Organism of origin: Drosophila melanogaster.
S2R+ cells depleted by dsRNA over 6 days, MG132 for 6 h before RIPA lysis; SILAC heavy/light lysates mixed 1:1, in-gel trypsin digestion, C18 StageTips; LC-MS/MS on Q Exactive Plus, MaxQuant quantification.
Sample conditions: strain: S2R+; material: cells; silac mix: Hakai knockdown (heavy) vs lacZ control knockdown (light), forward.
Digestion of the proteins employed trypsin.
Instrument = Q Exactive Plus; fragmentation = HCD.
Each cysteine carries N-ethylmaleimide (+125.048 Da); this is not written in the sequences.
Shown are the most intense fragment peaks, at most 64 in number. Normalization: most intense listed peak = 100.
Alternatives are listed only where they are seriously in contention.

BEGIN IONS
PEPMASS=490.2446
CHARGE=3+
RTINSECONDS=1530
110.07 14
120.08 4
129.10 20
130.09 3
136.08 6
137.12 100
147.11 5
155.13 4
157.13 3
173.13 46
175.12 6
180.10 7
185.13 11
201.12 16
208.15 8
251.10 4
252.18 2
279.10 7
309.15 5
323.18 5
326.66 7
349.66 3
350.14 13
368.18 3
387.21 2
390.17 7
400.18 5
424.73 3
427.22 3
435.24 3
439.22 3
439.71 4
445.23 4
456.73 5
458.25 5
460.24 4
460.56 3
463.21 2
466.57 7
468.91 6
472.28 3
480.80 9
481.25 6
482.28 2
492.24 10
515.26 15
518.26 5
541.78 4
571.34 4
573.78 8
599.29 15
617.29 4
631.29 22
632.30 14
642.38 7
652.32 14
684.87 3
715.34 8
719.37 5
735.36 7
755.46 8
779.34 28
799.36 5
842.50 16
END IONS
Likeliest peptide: AK(+8.01)DYAIM(+15.99)HGAAMR(+10.01) (near certain, 99%)
PTMs: a heavy SILAC label on K2, oxidation on M7 and a heavy SILAC label on R13 | Molecular formula: C49[13C]12H99N13[15N]6O18S2 | Error: +2.6 ppm | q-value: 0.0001 | Precursor neutral mass: 1467.712 Da
Ion assignments: 631.29 [y11++], 599.29 [y11-CH4SO++], 515.26 [y5], 110.07 [immonium H], 652.32 [y6], 350.14 [internal-DYA], 185.13 [y1], 492.24 [y9++], 208.15 [b2], 573.78 [y10++], 735.36 [y7-CH4SO], 466.57 [y12+++], 326.66 [y6++], 136.08 [immonium Y], 468.91 [prec-CH4SO+++], 799.36 [y7], 400.18 [y7++], 456.73 [y8++], 323.18 [b3], 458.25 [y4], 541.78 [y10-CH4SO++], 460.24 [y9-CH4SO++], 424.73 [y8-CH4SO++], 368.18 [y7-CH4SO++], 387.21 [y3]